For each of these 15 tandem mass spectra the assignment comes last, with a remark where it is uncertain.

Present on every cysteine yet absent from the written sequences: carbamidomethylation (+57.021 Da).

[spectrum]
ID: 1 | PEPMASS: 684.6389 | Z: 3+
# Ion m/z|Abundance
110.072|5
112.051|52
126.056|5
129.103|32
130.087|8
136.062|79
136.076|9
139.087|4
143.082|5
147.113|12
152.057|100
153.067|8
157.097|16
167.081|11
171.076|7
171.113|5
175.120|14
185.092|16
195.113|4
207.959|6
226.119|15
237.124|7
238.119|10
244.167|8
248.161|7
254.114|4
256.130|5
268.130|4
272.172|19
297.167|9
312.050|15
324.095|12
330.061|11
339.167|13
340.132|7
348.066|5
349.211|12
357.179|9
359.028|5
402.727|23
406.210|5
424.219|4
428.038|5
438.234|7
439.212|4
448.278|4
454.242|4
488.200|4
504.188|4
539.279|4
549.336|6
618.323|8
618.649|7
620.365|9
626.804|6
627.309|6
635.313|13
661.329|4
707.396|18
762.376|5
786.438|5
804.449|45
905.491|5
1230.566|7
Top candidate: no confident match

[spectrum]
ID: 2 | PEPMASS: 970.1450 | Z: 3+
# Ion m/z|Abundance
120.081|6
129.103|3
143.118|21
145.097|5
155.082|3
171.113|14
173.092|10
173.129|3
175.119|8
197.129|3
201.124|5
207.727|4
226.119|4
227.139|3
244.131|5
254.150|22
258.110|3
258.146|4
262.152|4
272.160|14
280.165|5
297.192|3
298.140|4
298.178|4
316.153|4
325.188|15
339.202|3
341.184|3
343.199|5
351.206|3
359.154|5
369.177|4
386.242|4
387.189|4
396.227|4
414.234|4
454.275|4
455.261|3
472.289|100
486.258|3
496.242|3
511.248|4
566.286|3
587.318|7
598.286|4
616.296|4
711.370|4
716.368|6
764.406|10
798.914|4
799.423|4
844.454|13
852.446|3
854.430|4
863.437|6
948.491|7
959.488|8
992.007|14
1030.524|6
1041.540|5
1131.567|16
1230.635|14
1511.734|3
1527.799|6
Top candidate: GLTAADSLVSGLES(+79.97)PSIVTADKEDPLSR - 99%
Modified residues: phosphorylation on S14
Order not shown by the fragments: G1-L2, D6-S7, L8-S14, P15-I17, K22-E23, P25-L26
Annotation: a(2) at 143.118, internal-TA-CO at 145.097, internal-TA-H2O at 155.082, b(2) at 171.113, internal-TA at 173.092, internal-SL-CO at 173.129, y(1) at 175.119, internal-SL at 201.124, internal-DK at 244.131, b(3)-H2O at 254.150, internal-AAD at 258.110, internal-KE at 258.146, y(2) at 262.152, b(3) at 272.160, internal-PSI-H2O at 280.165, internal-DSL-H2O at 298.140, internal-PSI at 298.178, internal-DSL at 316.153, b(4)-H2O at 325.188, b(4) at 343.199, internal-TAAD at 359.154, a(5) at 386.242, internal-ADSL at 387.189, b(5)-H2O at 396.227, b(5) at 414.234, y(4)-H2O at 454.275, y(4)-NH3 at 455.261, y(4) at 472.289, b(6)-H2O at 511.248, y(10)²⁺ at 566.286, y(5) at 587.318, b(7)-H2O at 598.286, b(7) at 616.296, b(8)-H2O at 711.370, y(14)²⁺ at 764.406, y(15)-H3PO4²⁺ at 798.914, y(15)-H3PO4²⁺ M+1 at 799.423, y(7) at 844.454, y(16)-H3PO4²⁺ at 863.437, y(18)-H3PO4²⁺ at 948.491, y(8) at 959.488, y(19)-H3PO4²⁺ at 992.007, y(9) at 1030.524, y(20)-H3PO4²⁺ at 1041.540, y(10) at 1131.567, y(11) at 1230.635, y(14) at 1527.799

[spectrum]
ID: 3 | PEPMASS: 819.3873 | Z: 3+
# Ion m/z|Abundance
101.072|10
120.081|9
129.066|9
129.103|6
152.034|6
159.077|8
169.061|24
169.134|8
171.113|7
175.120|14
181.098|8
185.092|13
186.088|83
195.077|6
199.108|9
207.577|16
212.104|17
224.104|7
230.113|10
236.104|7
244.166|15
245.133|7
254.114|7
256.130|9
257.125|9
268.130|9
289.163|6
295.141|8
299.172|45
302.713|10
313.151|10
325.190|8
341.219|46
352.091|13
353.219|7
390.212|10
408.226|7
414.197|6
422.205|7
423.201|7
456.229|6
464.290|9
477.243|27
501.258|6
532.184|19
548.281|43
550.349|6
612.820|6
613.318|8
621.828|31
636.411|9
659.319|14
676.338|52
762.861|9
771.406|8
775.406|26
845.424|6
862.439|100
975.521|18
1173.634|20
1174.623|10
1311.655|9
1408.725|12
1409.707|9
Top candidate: GQLMASAATTPSS(+79.97)PTISVQASTNR - 90%
Modified residues: phosphorylation on S13
Order not shown by the fragments: G1-Q2, M4-A7, A8-T10, P11-S13, P14-T15
Annotation: Imm-Q at 101.072, internal-AS at 159.077, b(2)-NH3 at 169.061, internal-TP-CO at 171.113, y(1) at 175.120, internal-TP-H2O at 181.098, internal-PS at 185.092, b(2) at 186.088, internal-TP at 199.108, internal-ASA-H2O at 212.104, internal-ASA at 230.113, internal-LM at 245.133, y(2) at 289.163, b(3) at 299.172, internal-PSS(+79.97) at 352.091, y(3) at 390.212, y(4) at 477.243, y(5) at 548.281, y(12)-H3PO4²⁺ at 621.828, b(7) at 659.319, y(6) at 676.338, y(14)²⁺ at 762.861, y(7) at 775.406, y(8) at 862.439, y(9) at 975.521, y(11) at 1173.634, y(11) M+1 at 1174.623

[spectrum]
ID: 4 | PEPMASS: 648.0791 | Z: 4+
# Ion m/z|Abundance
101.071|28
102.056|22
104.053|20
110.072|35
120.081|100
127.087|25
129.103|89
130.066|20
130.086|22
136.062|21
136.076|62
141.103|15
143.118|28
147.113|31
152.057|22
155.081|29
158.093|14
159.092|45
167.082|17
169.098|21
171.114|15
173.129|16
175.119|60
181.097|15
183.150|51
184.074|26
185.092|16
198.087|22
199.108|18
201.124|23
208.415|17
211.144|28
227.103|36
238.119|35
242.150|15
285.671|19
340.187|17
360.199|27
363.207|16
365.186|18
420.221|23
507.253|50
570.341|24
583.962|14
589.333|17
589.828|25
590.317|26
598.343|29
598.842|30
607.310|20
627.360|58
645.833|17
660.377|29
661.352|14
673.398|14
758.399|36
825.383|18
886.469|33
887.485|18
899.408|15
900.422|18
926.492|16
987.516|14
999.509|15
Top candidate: no reliable match

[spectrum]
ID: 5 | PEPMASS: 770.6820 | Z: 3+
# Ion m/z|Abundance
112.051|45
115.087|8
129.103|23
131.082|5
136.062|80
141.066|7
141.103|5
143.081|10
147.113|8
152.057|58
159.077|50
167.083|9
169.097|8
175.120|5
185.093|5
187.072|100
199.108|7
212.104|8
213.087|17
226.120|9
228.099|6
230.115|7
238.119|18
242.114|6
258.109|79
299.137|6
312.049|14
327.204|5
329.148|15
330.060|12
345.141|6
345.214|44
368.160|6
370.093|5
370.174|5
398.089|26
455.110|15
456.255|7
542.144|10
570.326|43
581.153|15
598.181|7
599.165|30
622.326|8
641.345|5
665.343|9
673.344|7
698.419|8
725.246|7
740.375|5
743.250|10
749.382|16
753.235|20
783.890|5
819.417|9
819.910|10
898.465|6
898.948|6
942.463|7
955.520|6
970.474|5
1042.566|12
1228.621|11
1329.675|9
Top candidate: unidentified

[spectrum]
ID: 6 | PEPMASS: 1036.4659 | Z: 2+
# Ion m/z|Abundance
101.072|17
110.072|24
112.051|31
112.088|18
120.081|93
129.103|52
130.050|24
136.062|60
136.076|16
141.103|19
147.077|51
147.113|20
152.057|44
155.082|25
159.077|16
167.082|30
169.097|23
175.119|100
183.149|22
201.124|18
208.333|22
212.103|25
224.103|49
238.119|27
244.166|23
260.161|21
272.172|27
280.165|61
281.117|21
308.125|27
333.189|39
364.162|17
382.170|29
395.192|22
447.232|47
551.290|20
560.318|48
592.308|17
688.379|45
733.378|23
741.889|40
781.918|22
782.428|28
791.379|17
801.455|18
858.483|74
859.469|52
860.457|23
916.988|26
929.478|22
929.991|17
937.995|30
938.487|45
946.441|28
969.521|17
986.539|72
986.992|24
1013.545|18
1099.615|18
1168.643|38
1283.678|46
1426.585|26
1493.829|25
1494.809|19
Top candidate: unknown

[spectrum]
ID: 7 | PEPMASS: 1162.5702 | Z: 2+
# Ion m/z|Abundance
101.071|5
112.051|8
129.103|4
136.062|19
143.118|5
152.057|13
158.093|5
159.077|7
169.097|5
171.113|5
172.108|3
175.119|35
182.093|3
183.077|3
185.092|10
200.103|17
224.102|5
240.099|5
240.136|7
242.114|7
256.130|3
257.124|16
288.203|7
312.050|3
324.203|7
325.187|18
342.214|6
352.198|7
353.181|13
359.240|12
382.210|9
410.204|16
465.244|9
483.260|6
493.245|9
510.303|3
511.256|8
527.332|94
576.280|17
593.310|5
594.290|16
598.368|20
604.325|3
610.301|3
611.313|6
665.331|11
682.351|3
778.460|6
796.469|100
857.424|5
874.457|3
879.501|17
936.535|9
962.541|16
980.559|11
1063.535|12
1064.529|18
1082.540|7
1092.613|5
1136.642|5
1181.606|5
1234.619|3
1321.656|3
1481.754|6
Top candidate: no reliable match

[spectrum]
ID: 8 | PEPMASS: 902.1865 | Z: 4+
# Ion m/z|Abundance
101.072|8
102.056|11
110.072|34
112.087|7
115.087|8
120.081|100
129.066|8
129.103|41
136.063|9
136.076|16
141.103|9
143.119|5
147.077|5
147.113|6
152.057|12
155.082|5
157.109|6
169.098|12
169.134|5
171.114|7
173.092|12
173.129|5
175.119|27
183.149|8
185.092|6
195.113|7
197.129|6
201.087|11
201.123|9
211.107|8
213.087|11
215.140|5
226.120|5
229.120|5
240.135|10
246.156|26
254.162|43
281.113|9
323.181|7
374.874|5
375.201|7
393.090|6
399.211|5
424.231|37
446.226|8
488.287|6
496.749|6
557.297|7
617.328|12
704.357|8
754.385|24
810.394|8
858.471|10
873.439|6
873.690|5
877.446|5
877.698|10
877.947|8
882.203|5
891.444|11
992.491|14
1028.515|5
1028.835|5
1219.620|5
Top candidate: unidentified

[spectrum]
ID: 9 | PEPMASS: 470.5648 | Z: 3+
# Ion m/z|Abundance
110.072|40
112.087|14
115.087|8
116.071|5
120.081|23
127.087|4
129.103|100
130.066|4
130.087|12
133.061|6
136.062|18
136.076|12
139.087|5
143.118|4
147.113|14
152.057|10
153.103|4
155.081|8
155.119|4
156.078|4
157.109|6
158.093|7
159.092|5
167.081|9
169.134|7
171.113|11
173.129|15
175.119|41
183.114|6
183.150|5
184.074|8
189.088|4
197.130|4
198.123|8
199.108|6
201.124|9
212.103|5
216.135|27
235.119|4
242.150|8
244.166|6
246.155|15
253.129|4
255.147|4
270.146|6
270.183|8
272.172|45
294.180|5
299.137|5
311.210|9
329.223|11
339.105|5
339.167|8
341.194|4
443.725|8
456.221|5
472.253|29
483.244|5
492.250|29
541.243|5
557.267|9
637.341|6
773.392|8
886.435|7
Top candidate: SKIPGGSKTDS(+79.97)PR - 98%
Modified residues: phosphorylation on S11
Order not shown by the fragments: S1-K2, P4-G5, G6-S11
Annotation: Imm-R-NH3 at 112.087, y(1)-H2O at 157.109, y(1)-NH3 at 158.093, y(1) at 175.119, b(2)-H2O at 198.123, b(2)-NH3 at 199.108, internal-PGG at 212.103, b(2) at 216.135, b(5)²⁺ at 242.150, y(2)-NH3 at 255.147, y(2) at 272.172, internal-PGGS at 299.137, b(3)-H2O at 311.210, b(3) at 329.223, y(3)-H3PO4 at 341.194, y(9)-H3PO4²⁺ at 443.725, y(4)-H3PO4 at 456.221, y(10)-H3PO4²⁺ at 492.250, y(10)²⁺ at 541.243, y(5)-H3PO4 at 557.267, y(9)-H3PO4 at 886.435

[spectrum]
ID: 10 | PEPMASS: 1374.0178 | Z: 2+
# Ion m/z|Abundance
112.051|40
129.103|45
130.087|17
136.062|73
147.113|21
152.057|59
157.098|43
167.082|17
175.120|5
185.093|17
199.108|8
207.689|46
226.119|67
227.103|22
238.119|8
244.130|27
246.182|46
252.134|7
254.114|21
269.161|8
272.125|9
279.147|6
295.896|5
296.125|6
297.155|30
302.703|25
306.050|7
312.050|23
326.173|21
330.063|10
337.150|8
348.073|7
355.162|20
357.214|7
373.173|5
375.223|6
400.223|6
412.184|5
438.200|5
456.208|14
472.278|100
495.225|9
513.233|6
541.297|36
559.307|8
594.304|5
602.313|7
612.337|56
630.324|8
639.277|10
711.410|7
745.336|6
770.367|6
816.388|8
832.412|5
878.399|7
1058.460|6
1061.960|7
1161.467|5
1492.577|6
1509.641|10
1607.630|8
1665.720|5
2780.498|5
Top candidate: no confident match

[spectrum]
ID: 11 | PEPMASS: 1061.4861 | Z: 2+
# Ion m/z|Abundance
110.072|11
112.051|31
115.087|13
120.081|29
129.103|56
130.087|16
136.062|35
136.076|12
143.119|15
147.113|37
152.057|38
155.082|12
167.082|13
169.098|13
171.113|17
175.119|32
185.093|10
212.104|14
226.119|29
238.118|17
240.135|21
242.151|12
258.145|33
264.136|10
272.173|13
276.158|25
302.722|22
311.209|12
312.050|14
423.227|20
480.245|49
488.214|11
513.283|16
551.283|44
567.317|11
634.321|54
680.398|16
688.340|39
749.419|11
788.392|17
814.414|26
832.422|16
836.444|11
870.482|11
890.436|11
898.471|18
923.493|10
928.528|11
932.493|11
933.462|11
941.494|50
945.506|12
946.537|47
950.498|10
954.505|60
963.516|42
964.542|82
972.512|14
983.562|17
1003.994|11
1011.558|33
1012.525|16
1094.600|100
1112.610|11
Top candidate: TGSTAGGRPIIT(+79.97)PTT(+79.97)AGFEK - 70%; or TGSTAGGRPIIT(+79.97)PT(+79.97)TAGFEK - 25%
The site of the modification is ambiguous.
Annotation, assuming the first: Imm-F at 120.081, y(1)-H2O at 129.103, y(1)-NH3 at 130.087, y(1) at 147.113, y(2)-H2O at 258.145, y(2) at 276.158, y(3) at 423.227, y(4) at 480.245, y(5) at 551.283, y(6)-H3PO4 at 634.321, b(8) at 688.340, y(8)-H3PO4 at 832.422, a(10) at 870.482, b(10) at 898.471, y(18)-H3PO4²⁺ at 933.462, a(11) at 983.562, b(11) at 1011.558, b(12)-H3PO4 at 1094.600

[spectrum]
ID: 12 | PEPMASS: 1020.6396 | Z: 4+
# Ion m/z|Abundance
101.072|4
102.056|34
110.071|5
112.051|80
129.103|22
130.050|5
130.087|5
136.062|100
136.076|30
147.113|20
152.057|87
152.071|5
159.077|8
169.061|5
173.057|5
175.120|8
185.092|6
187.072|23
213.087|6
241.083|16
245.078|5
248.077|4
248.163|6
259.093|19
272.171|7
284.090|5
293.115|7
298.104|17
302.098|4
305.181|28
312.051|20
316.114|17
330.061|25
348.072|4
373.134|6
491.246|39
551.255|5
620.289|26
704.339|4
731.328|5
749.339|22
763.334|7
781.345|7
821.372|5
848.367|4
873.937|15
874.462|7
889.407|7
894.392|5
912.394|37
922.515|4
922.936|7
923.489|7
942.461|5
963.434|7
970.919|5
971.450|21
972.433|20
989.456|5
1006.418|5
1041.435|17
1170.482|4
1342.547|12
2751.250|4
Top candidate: none found

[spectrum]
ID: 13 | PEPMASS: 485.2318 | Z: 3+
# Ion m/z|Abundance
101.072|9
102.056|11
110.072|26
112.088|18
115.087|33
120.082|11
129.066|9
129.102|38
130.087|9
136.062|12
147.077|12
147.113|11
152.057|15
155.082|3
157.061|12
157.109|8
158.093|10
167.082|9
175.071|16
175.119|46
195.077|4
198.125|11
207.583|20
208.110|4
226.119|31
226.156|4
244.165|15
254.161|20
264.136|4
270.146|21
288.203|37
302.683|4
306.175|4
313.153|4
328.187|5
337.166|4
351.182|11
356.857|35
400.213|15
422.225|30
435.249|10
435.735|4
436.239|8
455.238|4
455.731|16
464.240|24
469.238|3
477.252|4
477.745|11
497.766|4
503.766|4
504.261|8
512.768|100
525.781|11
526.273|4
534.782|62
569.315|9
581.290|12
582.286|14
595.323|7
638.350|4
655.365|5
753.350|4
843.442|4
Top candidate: none found

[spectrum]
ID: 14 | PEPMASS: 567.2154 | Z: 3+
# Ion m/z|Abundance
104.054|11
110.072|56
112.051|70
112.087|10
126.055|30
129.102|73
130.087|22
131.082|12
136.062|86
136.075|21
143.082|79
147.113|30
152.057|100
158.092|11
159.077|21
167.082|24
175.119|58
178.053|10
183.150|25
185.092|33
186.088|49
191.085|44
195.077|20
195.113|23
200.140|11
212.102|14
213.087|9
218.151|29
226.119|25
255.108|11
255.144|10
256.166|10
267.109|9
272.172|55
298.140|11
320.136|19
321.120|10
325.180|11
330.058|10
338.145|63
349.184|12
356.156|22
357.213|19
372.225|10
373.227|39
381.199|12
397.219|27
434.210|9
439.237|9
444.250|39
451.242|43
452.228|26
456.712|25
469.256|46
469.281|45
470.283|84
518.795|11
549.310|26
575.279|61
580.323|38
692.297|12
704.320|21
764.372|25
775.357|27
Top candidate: SMTT(+79.97)GDDHAEPESSR - 40%; or SMT(+79.97)TGDDHAEPESSR - 40%; or S(+79.97)MTTGDDHAEPESSR - 15%
The site of the modification is ambiguous.
Annotation, assuming the first: Imm-M at 104.054, Imm-H at 110.072, Imm-R-NH3 at 112.087, y(1)-NH3 at 158.092, y(1) at 175.119, a(2) at 191.085, y(3) at 349.184, y(8)²⁺ at 456.712, y(5) at 575.279, y(13)-H3PO4²⁺ at 692.297, y(6) at 704.320, y(7) at 775.357

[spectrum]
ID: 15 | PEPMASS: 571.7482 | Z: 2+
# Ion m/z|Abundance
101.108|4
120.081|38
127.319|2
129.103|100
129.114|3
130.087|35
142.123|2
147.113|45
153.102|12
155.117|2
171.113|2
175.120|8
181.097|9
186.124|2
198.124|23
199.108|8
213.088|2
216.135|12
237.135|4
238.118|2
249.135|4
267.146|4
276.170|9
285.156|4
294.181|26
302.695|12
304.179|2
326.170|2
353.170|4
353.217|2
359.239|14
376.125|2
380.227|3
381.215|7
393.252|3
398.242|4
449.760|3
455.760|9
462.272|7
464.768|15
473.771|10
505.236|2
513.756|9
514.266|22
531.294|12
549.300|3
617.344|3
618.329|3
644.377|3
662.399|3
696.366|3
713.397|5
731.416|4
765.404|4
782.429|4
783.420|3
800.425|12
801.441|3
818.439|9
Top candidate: KSS(+79.97)ISS(+79.97)VFK - 70%; or KSS(+79.97)IS(+79.97)SVFK - 15%; or KS(+79.97)SISS(+79.97)VFK - 10%
The site of the modification is ambiguous.
Annotation, assuming the first: a(1) at 101.108, Imm-F at 120.081, y(1)-H2O at 129.103, y(1)-NH3 at 130.087, y(1) at 147.113, b(2)-H2O at 198.124, b(2)-NH3 at 199.108, b(2) at 216.135, y(2)-H2O at 276.170, b(3)-H3PO4 at 285.156, y(2) at 294.181, y(3) at 393.252, b(4)-H3PO4 at 398.242, y(4)-H3PO4 at 462.272, y(5)-H3PO4 at 549.300, y(6)-H3PO4 at 662.399

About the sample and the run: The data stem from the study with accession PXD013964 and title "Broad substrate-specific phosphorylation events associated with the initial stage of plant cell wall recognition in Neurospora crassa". The sample is from Neurospora crassa. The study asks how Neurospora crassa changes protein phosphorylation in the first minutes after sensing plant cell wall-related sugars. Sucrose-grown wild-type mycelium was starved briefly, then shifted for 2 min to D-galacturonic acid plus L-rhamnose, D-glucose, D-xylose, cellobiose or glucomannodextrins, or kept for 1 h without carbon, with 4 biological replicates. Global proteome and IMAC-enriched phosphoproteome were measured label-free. Instrument for these spectra: Q Exactive.